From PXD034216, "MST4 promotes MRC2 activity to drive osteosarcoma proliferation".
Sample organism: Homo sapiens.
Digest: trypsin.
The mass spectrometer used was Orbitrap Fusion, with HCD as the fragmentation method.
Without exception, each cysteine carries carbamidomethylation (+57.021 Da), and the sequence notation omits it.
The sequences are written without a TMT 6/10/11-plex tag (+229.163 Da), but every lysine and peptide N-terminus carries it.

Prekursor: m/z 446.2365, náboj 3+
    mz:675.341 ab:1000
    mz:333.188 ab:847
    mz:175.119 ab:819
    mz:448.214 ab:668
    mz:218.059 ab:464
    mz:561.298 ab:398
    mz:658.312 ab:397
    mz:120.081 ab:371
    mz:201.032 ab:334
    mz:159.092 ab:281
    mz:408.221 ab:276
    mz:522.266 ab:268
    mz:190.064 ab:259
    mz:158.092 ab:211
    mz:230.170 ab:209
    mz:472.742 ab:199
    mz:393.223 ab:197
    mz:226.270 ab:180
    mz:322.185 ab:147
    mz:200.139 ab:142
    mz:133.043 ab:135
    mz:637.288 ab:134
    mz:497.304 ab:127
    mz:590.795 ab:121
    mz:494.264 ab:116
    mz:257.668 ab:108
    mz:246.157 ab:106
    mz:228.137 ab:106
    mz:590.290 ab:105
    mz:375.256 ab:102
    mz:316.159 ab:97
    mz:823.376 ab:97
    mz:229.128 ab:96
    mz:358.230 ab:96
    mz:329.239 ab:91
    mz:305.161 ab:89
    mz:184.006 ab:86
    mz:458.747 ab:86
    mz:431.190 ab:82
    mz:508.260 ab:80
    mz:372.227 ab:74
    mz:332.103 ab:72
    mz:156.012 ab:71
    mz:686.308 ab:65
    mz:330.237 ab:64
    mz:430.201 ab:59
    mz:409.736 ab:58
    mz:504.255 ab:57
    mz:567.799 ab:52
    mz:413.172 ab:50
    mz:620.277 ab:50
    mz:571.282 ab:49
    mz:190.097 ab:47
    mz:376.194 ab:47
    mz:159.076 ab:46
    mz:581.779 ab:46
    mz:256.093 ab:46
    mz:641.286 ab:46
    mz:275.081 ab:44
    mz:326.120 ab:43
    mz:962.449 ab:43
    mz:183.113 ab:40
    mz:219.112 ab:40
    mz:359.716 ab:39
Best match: QRWDEAFR
Estimated confidence: 0.99
Calculated monoisotopic mass: 1335.6887 Da
Matched intensity: 36%
Observed mass: 1335.688 Da
Residues whose order the peaks leave open: none
Assignments:
    mz:675.341 ab:1000 "none"
    mz:333.188 ab:847 "none"
    mz:175.119 ab:819 "y1"
    mz:448.214 ab:668 "none"
    mz:218.059 ab:464 "none"
    mz:561.298 ab:398 "none"
    mz:658.312 ab:397 "none"
    mz:120.081 ab:371 "Imm-F"
    mz:201.032 ab:334 "none"
    mz:159.092 ab:281 "Imm-W"
    mz:408.221 ab:276 "b4²⁺"
    mz:522.266 ab:268 "y4"
    mz:190.064 ab:259 "none"
    mz:158.092 ab:211 "y1-NH3"
    mz:230.170 ab:209 "whole tag"
    mz:472.742 ab:199 "b5²⁺"
    mz:393.223 ab:197 "y3"
    mz:226.270 ab:180 "none"
    mz:322.185 ab:147 "y2"
    mz:200.139 ab:142 "none"
    mz:133.043 ab:135 "none"
    mz:637.288 ab:134 "y5"
    mz:497.304 ab:127 "b2-NH3"
    mz:590.795 ab:121 "none"
    mz:494.264 ab:116 "none"
    mz:257.668 ab:108 "b2²⁺"
    mz:246.157 ab:106 "none"
    mz:228.137 ab:106 "none"
    mz:590.290 ab:105 "none"
    mz:375.256 ab:102 "none"
    mz:316.159 ab:97 "none"
    mz:823.376 ab:97 "y6"
    mz:229.128 ab:96 "none"
    mz:358.230 ab:96 "b1"
    mz:329.239 ab:91 "none"
    mz:305.161 ab:89 "y2-NH3"
    mz:184.006 ab:86 "none"
    mz:458.747 ab:86 "none"
    mz:431.190 ab:82 "none"
    mz:508.260 ab:80 "b6²⁺"
    mz:372.227 ab:74 "none"
    mz:332.103 ab:72 "none"
    mz:156.012 ab:71 "none"
    mz:686.308 ab:65 "none"
    mz:330.237 ab:64 "a1"
    mz:430.201 ab:59 "none"
    mz:409.736 ab:58 "none"
    mz:504.255 ab:57 "y4-H2O"
    mz:567.799 ab:52 "none"
    mz:413.172 ab:50 "none"
    mz:620.277 ab:50 "none"
    mz:571.282 ab:49 "none"
    mz:190.097 ab:47 "none"
    mz:376.194 ab:47 "y3-NH3"
    mz:159.076 ab:46 "none"
    mz:581.779 ab:46 "none"
    mz:256.093 ab:46 "none"
    mz:641.286 ab:46 "none"
    mz:275.081 ab:44 "none"
    mz:326.120 ab:43 "none"
    mz:962.449 ab:43 "y7-NH3"
    mz:183.113 ab:40 "none"
    mz:219.112 ab:40 "none"
    mz:359.716 ab:39 "none"